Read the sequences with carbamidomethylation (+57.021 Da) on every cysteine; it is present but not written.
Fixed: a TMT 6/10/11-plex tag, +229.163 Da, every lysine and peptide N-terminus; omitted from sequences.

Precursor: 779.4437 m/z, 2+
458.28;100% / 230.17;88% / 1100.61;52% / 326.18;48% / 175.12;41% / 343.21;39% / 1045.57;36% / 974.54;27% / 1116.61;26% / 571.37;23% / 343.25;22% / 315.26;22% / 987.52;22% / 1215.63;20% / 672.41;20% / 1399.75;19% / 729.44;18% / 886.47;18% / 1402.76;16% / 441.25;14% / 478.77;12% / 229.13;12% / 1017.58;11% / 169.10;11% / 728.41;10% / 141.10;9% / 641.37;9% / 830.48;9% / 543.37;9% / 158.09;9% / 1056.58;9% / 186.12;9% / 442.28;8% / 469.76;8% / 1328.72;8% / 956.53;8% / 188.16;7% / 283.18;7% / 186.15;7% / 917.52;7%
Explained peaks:
- 175.12: y1
- 343.21: y3
- 442.28: y4
- 641.37: y7
- 728.41: y8
- 886.47: y10
- 987.52: y11
- 1100.61: y12
- 1215.63: y13
- 343.25: b1
- 458.28: b2
- 571.37: b3
- 672.41: b4
- 729.44: b5
- 830.48: b6
- 917.52: b7
- 974.54: b8
- 1045.57: b9
- 1116.61: b10
- 158.09: y1-NH3
- 229.13: y2-NH3
- 326.18: y3-NH3
- 956.53: b8-H2O
- 315.26: a1
- 543.37: a3
- 1017.58: a9
- 141.10: int PA-CO
- 169.10: int PA
- 230.17: intact tag
Match: LDLTGTSGAAVPAR
Confidence: 99%
Mass error: +0.2 ppm; Share of listed intensity explained: 86%; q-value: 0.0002; From protein: Heat shock 70 kDa protein 12A (Hspa12a, A0A8I6A691); Protein positions: 642-655; Observed mass: 1556.873 Da; Residues whose order the peaks leave open: P12-A13

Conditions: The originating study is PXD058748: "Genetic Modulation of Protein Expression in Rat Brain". The sample was obtained from Rattus norvegicus. Conditions of this sample: material: whole brain. Digest: trypsin. Data were collected with HCD fragmentation on Orbitrap Fusion.